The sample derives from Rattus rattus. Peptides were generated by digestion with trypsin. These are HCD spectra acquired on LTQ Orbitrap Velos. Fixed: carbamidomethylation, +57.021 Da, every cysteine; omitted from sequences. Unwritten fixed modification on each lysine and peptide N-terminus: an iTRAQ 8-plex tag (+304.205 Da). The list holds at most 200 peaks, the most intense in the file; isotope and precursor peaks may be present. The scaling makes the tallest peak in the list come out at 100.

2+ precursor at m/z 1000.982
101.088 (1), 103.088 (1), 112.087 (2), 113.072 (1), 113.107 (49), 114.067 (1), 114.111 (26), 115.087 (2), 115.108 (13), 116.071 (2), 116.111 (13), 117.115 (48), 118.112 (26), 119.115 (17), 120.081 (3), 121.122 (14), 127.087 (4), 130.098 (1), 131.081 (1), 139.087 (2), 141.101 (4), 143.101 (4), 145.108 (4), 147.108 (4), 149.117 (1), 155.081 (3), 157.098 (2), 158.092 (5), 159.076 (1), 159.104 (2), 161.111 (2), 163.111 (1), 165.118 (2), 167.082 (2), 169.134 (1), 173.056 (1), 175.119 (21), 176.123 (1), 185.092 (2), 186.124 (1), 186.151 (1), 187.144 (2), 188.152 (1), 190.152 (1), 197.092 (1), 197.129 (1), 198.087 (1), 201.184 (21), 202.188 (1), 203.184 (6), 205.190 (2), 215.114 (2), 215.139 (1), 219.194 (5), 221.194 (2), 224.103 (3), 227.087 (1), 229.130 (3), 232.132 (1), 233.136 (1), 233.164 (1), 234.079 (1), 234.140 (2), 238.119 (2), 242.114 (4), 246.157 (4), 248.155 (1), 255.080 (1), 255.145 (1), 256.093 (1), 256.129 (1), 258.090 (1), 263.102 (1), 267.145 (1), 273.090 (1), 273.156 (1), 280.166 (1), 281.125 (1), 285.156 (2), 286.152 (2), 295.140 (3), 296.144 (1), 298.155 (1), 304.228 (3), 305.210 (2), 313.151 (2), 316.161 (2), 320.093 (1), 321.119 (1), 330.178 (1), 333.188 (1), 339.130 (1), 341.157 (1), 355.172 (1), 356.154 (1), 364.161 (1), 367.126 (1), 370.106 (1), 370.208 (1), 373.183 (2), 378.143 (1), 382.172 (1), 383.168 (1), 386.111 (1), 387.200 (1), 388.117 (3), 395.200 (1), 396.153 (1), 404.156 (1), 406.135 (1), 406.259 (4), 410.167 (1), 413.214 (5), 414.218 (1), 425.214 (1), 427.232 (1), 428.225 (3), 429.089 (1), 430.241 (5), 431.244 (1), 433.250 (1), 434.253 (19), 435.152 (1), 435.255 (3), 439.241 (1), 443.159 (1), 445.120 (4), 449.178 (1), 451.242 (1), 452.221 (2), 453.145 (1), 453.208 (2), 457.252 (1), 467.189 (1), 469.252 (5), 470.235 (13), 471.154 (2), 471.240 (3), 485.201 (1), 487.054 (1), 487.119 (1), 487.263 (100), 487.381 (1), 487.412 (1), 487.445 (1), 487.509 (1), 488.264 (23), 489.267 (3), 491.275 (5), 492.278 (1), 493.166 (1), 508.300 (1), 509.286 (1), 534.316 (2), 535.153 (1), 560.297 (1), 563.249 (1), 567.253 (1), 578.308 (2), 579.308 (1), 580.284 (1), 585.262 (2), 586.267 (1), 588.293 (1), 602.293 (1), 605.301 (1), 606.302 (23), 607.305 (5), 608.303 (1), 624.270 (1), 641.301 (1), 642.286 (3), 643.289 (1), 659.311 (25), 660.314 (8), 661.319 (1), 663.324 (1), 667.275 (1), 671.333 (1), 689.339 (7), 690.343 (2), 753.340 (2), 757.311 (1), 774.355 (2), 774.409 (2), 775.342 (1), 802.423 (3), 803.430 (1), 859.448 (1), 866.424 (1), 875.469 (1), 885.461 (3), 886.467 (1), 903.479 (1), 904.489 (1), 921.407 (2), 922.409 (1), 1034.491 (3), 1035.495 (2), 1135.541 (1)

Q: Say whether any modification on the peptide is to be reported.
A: Reportable modification: yes; oxidation on M4.

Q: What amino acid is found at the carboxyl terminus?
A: It is arginine (R).

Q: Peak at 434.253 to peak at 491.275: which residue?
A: The two peaks differ by 57.022; this matches glycine (G), residue mass 57.021.

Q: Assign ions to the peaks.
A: y1 (175.119); y2 (246.157); y3 (333.188); y4 (430.241); y5 (487.263); y6 (602.293); y7 (659.311); y9 (921.407); y10 (1034.491); y11 (1135.541); b1 (434.253); b2 (491.275); b3 (606.302); b4 (753.340); b5 (866.424); y1-17 (158.092); y2-17 (229.130); y3-17 (316.161); y4-17 (413.214); y5-18 (469.252); y5-17 (470.235); y6-17 (585.262); y7-18 (641.301); y7-17 (642.286); y8-17 (757.311); b3-18 (588.293); b4-64 (689.339); b5-64 (802.423); b6-64 (903.479); a1 (406.259); a3 (578.308); int. GP-28 (127.087); int. SA-28 (131.081); int. GP (155.081); int. PS-28 (157.098); int. SA (159.076); int. PS-18 (167.082); int. GD (173.056); int. PS (185.092); int. LT-28 (187.144); int. LT-18 (197.129); int. LT (215.139); int. GPS-18 (224.103); int. PSA-18 (238.119); int. GPS (242.114); int. PSA (256.129); int. FD (263.102); int. GPSA (313.151); int. GDM[+15.9949] (320.093); int. FDGD (435.152); Imm-R-17 (112.087); whole tag (305.210); reporter ion (113.107); reporter ion (114.111); reporter ion (115.108); reporter ion (116.111); reporter ion (117.115); reporter ion (118.112); reporter ion (119.115); reporter ion (121.122); y1 13C (176.123); y4-17 13C (414.218); y4 13C (431.244); b1 13C (435.255); y5-17 13C (471.240); b2 13C (492.278); a3 13C (579.308); y6-17 13C (586.267); b3 13C (607.305); b3 13C2 (608.303); y7-17 13C (643.289); y7 13C (660.314); y7 13C2 (661.319); b4-64 13C (690.343); b5-64 13C (803.430); b6-64 13C (904.489); y9 13C (922.409); y10 13C (1035.495)

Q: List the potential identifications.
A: EGDM[+15.9949]LTLFDGDGPSAR [99%]

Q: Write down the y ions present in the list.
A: y1, y2, y3, y4, y5, y6, y7, y9, y10 and y11.

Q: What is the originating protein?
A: Seizure 6-like protein 2 (Sez6l2, A6I9J3, Rattus norvegicus), residues 576 to 591.

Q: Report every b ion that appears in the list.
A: b1, b2, b3, b4 and b5.

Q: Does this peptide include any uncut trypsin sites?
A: It has none.